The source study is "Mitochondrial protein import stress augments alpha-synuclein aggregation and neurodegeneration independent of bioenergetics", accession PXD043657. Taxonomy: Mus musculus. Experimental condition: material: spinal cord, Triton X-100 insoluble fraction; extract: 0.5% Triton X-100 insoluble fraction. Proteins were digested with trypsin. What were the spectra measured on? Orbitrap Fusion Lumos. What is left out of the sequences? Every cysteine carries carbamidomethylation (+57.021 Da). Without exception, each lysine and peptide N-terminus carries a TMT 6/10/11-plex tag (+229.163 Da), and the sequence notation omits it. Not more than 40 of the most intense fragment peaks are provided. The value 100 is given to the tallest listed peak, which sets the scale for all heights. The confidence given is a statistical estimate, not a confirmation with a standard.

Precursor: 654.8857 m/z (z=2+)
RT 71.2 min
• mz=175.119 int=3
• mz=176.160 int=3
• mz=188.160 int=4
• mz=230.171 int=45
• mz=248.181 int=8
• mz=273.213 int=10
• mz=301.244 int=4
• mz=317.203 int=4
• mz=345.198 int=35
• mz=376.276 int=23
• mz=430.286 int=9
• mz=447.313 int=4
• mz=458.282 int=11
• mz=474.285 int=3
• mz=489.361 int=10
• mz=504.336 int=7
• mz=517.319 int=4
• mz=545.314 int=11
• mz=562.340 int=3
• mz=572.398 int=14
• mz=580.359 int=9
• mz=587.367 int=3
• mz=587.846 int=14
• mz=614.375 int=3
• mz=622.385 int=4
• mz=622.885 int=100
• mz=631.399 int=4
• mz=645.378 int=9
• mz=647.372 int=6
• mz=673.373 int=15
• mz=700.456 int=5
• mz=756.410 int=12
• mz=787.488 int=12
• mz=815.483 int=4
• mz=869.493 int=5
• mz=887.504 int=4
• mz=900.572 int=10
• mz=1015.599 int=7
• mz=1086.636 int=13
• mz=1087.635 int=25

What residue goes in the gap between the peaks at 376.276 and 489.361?
The peaks are 113.085 apart, matching leucine or isoleucine (L/I) with residue mass 113.084.

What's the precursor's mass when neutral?
With 1.00728 as the proton mass, (m/z − 1.00728) × 2 = 1307.757 Da.

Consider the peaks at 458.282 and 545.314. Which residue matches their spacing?
For a gap of 87.032, the match is serine (S), with residue mass 87.032.

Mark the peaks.
376.276 -> y1, 489.361 -> y2, 345.198 -> b1, 458.282 -> b2, 545.314 -> b3, 673.373 -> b4, 572.398 -> y3-CH4SO, 700.456 -> y4-CH4SO, 787.488 -> y5-CH4SO, 900.572 -> y6-CH4SO, 756.410 -> b5-CH4SO, 869.493 -> b6-CH4SO, 317.203 -> a1, 430.286 -> a2, 517.319 -> a3, 645.378 -> a4, 622.885 -> p-CH4SO²⁺, 230.171 -> intact tag

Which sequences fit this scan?
DLSQM[Oxidation]LK - 90% or DLSQM[Oxidation]IK - 5%
These differ only by I and L, which have the same mass.

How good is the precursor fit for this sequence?
The m/z should be 654.8835 in theory, so the error is +3.3 ppm.

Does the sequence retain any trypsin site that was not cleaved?
There are none.

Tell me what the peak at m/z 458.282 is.
The peak at m/z 458.282 is assigned to b2, which represents the first 2 residues (DL), charge 1+.